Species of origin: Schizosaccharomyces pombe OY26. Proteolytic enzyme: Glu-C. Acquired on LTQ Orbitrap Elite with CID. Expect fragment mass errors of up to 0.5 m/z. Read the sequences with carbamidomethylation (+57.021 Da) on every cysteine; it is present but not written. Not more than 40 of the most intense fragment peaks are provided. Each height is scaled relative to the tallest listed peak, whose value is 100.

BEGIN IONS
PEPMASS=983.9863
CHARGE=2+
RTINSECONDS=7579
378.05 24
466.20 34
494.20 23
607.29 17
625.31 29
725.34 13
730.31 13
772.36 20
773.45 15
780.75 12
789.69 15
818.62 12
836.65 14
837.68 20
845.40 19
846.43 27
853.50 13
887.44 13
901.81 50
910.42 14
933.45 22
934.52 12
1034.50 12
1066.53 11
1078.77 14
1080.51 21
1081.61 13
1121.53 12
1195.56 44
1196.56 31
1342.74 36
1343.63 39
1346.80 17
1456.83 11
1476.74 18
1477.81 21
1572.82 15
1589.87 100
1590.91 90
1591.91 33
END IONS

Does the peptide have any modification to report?
Nope.

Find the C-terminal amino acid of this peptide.
E, glutamate.

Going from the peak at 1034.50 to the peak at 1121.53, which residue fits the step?
Here the gap is 87.03, a match for serine (S) with its residue mass of 87.03.

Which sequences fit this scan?
  EDGPILFDFSKNLITEE (99%)

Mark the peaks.
378.05 y3; 494.20 b5-H2O; 607.29 b6-H2O; 625.31 b6; 772.36 b7; 846.43 y7; 887.44 b8; 910.42 b16 2+ or y16-H2O 2+; 933.45 y8; 934.52 y8 13C; 1034.50 b9; 1080.51 y9; 1081.61 y9 13C; 1121.53 b10; 1195.56 y10; 1196.56 y10 13C; 1342.74 y11; 1476.74 b13; 1477.81 b13 13C; 1572.82 b14-NH3; 1589.87 b14; 1590.91 b14 13C

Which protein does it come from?
Glucose-6-phosphate isomerase (pgi1, P78917), residues 52 to 68.